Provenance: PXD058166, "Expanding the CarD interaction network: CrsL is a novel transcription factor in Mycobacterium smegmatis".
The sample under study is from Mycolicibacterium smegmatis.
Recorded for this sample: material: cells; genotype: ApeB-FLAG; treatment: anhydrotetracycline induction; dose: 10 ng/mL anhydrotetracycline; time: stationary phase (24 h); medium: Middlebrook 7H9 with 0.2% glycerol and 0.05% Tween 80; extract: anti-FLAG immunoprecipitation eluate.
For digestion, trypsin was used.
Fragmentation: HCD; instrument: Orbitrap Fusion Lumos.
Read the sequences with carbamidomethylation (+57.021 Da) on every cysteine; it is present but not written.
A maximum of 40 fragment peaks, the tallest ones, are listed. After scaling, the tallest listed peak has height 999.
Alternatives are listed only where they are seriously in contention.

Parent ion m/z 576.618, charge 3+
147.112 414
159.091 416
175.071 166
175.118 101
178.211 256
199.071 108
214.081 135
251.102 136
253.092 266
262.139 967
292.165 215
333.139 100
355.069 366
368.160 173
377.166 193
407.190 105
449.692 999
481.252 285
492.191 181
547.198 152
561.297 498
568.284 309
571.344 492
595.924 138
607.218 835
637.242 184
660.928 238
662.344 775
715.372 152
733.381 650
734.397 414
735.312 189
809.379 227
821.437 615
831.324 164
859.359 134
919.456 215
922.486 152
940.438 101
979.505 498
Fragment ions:
y1 +R	175.12
y5	561.30
y6 +T	662.34
y7 +A	733.38
y8 +W	919.46
b7	809.38
y7-H2O	715.37
imm W	159.09
First choice: FKDGPTYWATGETVR (prob. 0.90)
PTMs: none
Formula: C79H114N20O24
Calculated monoisotopic mass: 1726.8315 Da
Share of listed intensity explained: 24%
Bond coverage: 5 of 14
Apparently also in the isolation window: SSGTSYPDVLK (2+), giving y1 147.11, b2 175.07, b4 333.14, y5 571.34, y7 821.44, y8 922.49, y9 979.51